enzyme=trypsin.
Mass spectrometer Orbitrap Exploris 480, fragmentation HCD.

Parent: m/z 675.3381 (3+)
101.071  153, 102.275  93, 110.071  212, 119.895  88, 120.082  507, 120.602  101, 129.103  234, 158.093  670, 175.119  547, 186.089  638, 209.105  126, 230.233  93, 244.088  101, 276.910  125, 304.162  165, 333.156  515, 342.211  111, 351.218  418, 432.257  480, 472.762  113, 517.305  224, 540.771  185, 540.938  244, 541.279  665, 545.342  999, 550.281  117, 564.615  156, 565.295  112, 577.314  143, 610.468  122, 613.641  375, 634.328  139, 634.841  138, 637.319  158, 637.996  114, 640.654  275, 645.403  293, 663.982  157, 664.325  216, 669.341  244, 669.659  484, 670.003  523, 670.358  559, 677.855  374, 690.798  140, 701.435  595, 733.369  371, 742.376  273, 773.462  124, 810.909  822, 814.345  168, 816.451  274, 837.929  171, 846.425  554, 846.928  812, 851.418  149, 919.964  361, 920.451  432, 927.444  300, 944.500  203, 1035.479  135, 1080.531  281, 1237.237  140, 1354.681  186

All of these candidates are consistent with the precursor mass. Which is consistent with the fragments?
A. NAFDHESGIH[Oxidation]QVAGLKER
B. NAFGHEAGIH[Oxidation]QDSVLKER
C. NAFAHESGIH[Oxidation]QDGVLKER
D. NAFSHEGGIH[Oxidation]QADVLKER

Option C. Match counts for b and y ions: 8 for A, 9 for B, 19 for C and 9 for D.

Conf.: 0.90
Fragment matches:
immonium Q: 101.07
immonium H: 110.07
immonium F: 120.08
a2: 158.09
y1: 175.12
b2: 186.09
int AH: 209.11
y2: 304.16
b3: 333.16
y6-H2O++: 342.21
y6++: 351.22
y3: 432.26
y8++: 472.76
y9-NH3++: 540.77
y4: 545.34
y16+++: 613.64
y17+++: 637.32
p-H2O+++: 669.34
p-NH3+++: 669.66
y12++: 677.86
b13++: 690.80
y6: 701.44
y13-H2O++: 733.37
y13++: 742.38
y14++: 810.91
b8: 814.35
y7: 816.45
y15-NH3++: 837.93
y15++: 846.43
y15++ isotope: 846.93
y16++: 919.96
b9: 927.44
y8: 944.50
y9-NH3: 1080.53